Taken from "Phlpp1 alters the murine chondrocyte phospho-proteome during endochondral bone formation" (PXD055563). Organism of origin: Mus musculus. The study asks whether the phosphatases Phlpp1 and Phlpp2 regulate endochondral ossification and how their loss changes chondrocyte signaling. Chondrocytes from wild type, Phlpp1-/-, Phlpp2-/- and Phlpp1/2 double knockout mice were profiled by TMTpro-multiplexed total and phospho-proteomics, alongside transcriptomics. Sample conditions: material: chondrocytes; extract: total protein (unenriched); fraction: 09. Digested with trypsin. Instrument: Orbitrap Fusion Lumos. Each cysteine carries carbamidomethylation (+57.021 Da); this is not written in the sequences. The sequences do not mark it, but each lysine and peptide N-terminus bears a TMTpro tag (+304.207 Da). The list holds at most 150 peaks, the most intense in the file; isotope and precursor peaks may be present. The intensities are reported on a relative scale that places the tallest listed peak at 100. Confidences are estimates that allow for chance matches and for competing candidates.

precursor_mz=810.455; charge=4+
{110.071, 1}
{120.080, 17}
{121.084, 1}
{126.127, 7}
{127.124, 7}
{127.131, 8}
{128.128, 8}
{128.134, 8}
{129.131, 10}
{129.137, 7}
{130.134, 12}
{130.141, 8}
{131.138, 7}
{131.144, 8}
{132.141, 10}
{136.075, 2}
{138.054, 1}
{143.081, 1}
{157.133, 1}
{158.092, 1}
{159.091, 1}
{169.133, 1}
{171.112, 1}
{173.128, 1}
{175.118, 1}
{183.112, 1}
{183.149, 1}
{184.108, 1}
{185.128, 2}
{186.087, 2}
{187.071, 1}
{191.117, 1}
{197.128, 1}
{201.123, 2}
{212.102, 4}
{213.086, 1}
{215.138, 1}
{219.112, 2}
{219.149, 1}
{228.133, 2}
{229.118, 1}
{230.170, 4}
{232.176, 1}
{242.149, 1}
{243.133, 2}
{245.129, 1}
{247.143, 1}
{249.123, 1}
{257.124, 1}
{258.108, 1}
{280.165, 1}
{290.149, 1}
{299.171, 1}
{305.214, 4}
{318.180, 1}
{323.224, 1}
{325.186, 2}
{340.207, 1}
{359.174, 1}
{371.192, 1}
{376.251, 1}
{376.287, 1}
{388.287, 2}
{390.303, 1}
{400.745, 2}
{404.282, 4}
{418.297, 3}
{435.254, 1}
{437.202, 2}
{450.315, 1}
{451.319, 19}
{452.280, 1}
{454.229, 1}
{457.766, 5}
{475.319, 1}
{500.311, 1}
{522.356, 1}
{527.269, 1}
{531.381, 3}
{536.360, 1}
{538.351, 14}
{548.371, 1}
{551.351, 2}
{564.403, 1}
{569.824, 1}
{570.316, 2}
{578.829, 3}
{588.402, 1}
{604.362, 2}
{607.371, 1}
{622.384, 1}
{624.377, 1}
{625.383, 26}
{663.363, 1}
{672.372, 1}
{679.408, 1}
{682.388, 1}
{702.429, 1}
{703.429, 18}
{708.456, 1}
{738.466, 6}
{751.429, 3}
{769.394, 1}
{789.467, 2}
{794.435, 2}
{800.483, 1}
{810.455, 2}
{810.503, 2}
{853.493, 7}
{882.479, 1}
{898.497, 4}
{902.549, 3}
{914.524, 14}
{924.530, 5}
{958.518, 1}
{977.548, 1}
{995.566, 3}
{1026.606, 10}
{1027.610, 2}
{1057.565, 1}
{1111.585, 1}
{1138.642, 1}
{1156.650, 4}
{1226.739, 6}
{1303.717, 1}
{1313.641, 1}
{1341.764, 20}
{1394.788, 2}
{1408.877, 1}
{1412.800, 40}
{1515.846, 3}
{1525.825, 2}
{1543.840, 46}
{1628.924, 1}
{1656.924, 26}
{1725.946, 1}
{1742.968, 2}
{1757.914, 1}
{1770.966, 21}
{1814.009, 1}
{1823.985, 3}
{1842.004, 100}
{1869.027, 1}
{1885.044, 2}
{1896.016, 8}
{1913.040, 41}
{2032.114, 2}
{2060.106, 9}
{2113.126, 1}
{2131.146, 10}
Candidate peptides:
#1 VFQDKDAMLNAAFALAADISSK, 0.99
Share of listed intensity explained: 80% | Backbone bonds with an ion: 21 of 21 | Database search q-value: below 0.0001 | Organism: Mus musculus | Precursor neutral mass: 3237.791 Da | Order taken from the database: none
Assignments:
m/z 120.080: imm. F
m/z 121.084: imm. F isotope
m/z 126.127: tag reporter
m/z 127.124: tag reporter
m/z 127.131: tag reporter
m/z 128.128: tag reporter
m/z 128.134: tag reporter
m/z 129.131: tag reporter
m/z 129.137: tag reporter
m/z 130.134: tag reporter
m/z 130.141: tag reporter
m/z 131.138: tag reporter
m/z 131.144: tag reporter
m/z 132.141: tag reporter
m/z 143.081: int AA
m/z 157.133: int AL-CO
m/z 158.092: int NA-CO
m/z 173.128: int IS-CO
m/z 183.112: int IS-H2O
m/z 185.128: int AL
m/z 186.087: int NA
m/z 187.071: int DA
m/z 191.117: int AF-CO
m/z 201.123: int IS
m/z 219.112: int AF
m/z 228.133: int LN
m/z 229.118: int DI
m/z 245.129: int ML
m/z 257.124: int NAA
m/z 258.108: int AAD
m/z 290.149: int AAF
m/z 299.171: int LNA
m/z 305.214: whole tag
m/z 359.174: int MLN
m/z 371.192: int LAAD
m/z 376.287: a1
m/z 404.282: b1
m/z 451.319: y1
m/z 538.351: y2
m/z 551.351: b2
m/z 607.371: y3-H2O
m/z 625.383: y3
m/z 663.363: int DKD
m/z 679.408: b3
m/z 738.466: y4
m/z 794.435: b4
m/z 810.455: prec⁴⁺
m/z 853.493: y5
m/z 924.530: y6
m/z 977.548: y7-H2O
m/z 995.566: y7
m/z 1057.565: b14-NH3²⁺
m/z 1226.739: b5
m/z 1341.764: b6
m/z 1394.788: b7-H2O
m/z 1412.800: b7
m/z 1515.846: a8
m/z 1525.825: b8-H2O
m/z 1543.840: b8
m/z 1628.924: a9
m/z 1656.924: b9
m/z 1742.968: a10
m/z 1770.966: b10
m/z 1814.009: a11
m/z 1823.985: b11-H2O
m/z 1842.004: b11
m/z 1885.044: a12
m/z 1896.016: b12-NH3
m/z 1913.040: b12
m/z 2032.114: a13
m/z 2060.106: b13
m/z 2113.126: b14-H2O
m/z 2131.146: b14